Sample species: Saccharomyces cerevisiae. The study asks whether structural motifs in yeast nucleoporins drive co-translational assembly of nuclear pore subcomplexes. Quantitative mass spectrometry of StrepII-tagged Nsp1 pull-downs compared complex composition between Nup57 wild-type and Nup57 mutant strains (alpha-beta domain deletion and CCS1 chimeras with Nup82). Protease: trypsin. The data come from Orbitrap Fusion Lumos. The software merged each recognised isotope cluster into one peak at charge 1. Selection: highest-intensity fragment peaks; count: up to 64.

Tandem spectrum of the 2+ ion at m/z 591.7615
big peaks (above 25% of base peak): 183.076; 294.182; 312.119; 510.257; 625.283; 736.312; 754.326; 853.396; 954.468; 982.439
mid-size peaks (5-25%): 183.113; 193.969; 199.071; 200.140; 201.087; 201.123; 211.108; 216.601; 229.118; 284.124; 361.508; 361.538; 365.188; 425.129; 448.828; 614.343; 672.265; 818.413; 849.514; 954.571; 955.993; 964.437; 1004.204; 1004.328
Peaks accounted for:
294.182 → y2 +FK
510.257 → y4 +SE
625.283 → y5 +D
754.326 → y6 +E
853.396 → y7 +V
982.439 → y8 +E
201.087 → b2 +EA
736.312 → y6-18
964.437 → y8-18
183.076 → b2-18
312.119 → b3-18
201.123 → internal-EV-28
211.108 → internal-EV-18
229.118 → internal-EV
Best match: EAEVEDSEFK [0.99]
Calculated mass: 1181.5088 Da; Share of listed intensity explained: 61%; Bond coverage: 6 of 9; Protein match: Coatomer subunit beta' (SEC27, P41811); Location: 840-849; Organism: Saccharomyces cerevisiae; Neutral mass: 1181.508 Da; Stretches of unproven order: E1-A2, S7-E8, F9-K10